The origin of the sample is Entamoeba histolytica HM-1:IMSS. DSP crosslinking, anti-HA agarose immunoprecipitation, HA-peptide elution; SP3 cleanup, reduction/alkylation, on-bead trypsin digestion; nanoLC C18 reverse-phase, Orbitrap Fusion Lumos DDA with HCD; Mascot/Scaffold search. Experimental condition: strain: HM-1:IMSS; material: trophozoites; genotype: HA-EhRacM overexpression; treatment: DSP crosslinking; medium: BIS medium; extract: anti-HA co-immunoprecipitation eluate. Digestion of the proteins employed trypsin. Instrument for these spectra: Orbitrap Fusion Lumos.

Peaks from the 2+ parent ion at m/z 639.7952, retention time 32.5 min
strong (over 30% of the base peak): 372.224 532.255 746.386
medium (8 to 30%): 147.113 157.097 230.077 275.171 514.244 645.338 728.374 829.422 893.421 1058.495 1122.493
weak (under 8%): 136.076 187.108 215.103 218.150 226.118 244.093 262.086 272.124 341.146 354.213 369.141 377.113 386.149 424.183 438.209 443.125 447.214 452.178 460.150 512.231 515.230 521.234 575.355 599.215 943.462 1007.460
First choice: GVDNM(ox)TIC(cam)PGAK [99%]
Modified residues: oxidation on M5 and carbamidomethylation on C8; Chemical formula: C51H87N15O19S2; Theoretical neutral mass: 1277.5744 Da; Error: +1.1 ppm; Intensity explained: 88%; From protein: rRNA 2'-O-methyltransferase fibrillarin (EHI_118840, C4LYN2); Order taken from the database: G1-V2
Fragment matches: {"y1": 147.113, "b2": 157.097, "int(VD-28)": 187.108, "int(VD)": 215.103, "y2": 218.150, "int(PGA)": 226.118, "int(DN)": 230.077, "int(NM(ox))": 262.086, "b3": 272.124, "y3": 275.171, "y4-18": 354.213, "b4-17": 369.141, "y4": 372.224, "int(DNM(ox))": 377.113, "int(C(cam)PGA)": 386.149, "y8-18^2+": 438.209, "y8^2+": 447.214, "y5-17": 515.230, "y5": 532.255, "y6": 645.338, "y7-18": 728.374, "y7": 746.386, "y8-64": 829.422, "y8": 893.421, "y9-64": 943.462, "y9": 1007.460, "y10-64": 1058.495, "y10": 1122.493}